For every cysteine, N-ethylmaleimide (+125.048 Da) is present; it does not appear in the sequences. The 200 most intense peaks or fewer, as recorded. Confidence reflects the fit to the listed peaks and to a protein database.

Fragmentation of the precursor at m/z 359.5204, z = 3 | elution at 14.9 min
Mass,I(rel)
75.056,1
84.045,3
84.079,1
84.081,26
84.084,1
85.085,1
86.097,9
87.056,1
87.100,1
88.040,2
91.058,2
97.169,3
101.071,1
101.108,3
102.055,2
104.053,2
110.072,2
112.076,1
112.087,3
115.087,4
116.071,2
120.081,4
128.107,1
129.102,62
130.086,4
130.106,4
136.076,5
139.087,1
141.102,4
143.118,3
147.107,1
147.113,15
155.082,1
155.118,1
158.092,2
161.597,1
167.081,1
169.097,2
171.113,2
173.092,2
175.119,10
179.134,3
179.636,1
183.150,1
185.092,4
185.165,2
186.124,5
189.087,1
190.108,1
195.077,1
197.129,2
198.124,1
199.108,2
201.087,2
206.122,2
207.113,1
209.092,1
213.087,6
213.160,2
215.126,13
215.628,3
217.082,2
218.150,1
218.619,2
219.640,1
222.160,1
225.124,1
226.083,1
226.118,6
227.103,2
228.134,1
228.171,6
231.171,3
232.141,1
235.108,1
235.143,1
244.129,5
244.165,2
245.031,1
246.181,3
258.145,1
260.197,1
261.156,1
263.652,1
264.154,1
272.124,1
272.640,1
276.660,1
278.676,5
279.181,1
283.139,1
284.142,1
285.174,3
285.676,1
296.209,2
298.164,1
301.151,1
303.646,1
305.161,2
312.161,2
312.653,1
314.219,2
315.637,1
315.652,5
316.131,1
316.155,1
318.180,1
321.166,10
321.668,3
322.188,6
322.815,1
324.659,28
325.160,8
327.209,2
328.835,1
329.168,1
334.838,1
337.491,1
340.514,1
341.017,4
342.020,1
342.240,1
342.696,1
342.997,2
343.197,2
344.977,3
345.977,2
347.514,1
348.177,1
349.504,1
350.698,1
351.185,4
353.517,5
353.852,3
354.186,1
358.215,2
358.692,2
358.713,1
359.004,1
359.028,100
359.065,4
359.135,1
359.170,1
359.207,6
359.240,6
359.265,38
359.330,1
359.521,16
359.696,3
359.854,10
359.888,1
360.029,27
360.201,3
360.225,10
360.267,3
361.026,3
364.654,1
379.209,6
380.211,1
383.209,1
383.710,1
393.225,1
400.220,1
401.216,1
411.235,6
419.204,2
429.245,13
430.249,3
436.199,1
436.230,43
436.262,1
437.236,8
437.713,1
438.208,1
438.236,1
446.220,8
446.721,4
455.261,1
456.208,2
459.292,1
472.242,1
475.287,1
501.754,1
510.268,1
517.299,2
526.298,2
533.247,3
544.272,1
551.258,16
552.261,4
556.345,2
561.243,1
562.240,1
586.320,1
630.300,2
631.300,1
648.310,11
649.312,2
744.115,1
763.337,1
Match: GKKDPDGGFR [very strong]
Mods: none | Molecular formula: C46H73N15O15 | Precursor mass error: -1.6 ppm | Intensity explained: 42% | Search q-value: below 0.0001
Peak labels:
  175.12 y1+
  322.19 y2+
  161.60 y2++
  379.21 y3+
  190.11 y3++
  436.23 y4+
  218.62 y4++
  551.26 y5+
  648.31 y6+
  324.66 y6++
  763.34 y7+
  446.22 y8++
  510.27 y9++
  340.51 y9+++
  186.12 b2+
  314.22 b3+
  429.25 b4+
  215.13 b4++
  526.30 b5+
  263.65 b5++
  321.17 b6++
  158.09 y1-NH3+
  305.16 y2-NH3+
  419.20 y4-NH3+
  533.25 y5-H2O+
  630.30 y6-H2O+
  315.65 y6-H2O++
  501.75 y9-NH3++
  169.10 b2-NH3+
  296.21 b3-H2O+
  411.24 b4-H2O+
  206.12 b4-H2O++
  312.16 b6-H2O++
  312.65 b6-NH3++
  353.52 precursor-H2O+++
  359.52 precursor+++
  185.09 internal DP-CO
  213.09 internal DP
  244.13 internal KD
  456.21 internal KDPD
  84.08 imm. K-NH3
  88.04 imm. D
  101.11 imm. K
  112.09 imm. R-NH3
  120.08 imm. F
  85.09 imm. K-NH3 iso1
  215.63 b4++ iso1
  264.15 b5++ iso1
  316.16 y6-H2O++ iso1
  321.67 b6++ iso1
  325.16 y6++ iso1
  353.85 precursor-H2O+++ iso1
  354.19 precursor-H2O+++ iso2
  359.85 precursor+++ iso1
  380.21 y3+ iso1
  430.25 b4+ iso1
  437.24 y4+ iso1
  438.24 y4+ iso2
  446.72 y8++ iso1
  552.26 y5+ iso1
  631.30 y6-H2O+ iso1
  649.31 y6+ iso1

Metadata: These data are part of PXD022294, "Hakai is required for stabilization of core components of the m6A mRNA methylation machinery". Material from Drosophila melanogaster was analysed. Conditions of this sample: strain: S2R+; material: cells; genotype: control knockdown (lacZ dsRNA). Digest: trypsin. These are HCD spectra acquired on Q Exactive Plus.